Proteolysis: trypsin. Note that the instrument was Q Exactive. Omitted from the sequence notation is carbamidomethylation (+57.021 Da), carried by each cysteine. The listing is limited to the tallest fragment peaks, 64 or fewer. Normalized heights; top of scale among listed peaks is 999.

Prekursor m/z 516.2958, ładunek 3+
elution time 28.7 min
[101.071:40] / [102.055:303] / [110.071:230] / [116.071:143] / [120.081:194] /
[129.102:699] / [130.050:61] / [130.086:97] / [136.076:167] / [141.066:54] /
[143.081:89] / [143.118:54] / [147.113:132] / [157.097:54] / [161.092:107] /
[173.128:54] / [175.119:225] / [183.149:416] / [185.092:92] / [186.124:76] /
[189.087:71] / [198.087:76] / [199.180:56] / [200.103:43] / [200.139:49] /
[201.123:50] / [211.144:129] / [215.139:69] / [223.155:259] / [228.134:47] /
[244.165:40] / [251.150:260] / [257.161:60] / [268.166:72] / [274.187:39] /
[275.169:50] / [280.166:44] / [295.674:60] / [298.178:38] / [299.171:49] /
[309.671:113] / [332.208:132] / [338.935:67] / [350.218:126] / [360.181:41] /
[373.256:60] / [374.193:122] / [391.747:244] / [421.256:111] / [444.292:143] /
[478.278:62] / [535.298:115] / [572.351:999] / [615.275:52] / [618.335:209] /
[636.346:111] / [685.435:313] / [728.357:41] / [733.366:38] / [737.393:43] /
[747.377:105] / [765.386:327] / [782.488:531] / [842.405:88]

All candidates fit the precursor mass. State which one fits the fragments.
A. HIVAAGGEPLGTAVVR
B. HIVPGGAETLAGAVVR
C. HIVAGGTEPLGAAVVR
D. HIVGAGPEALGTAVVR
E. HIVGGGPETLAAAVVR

Which one? C, HIVAGGTEPLGAAVVR.

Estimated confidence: 0.99
Peak assignments: 175.12 y1, 274.19 y2, 373.26 y3, 444.29 y4, 572.35 y6, 685.44 y7, 782.49 y8, 391.75 y8(2+), 251.15 b2, 350.22 b3, 421.26 b4, 478.28 b5, 535.30 b6, 636.35 b7, 765.39 b8, 257.16 y2-17, 332.21 b3-18, 618.34 b7-18, 309.67 b7-18(2+), 747.38 b8-18, 374.19 b8-18(2+), 223.16 a2, 737.39 a8, 143.08 int(AA), 183.15 int(PL-28), 200.10 int(GAA), 211.14 int(PL), 228.13 int(VAG), 268.17 int(PLG), 299.17 int(GAAV), 102.06 E immonium, 110.07 H immonium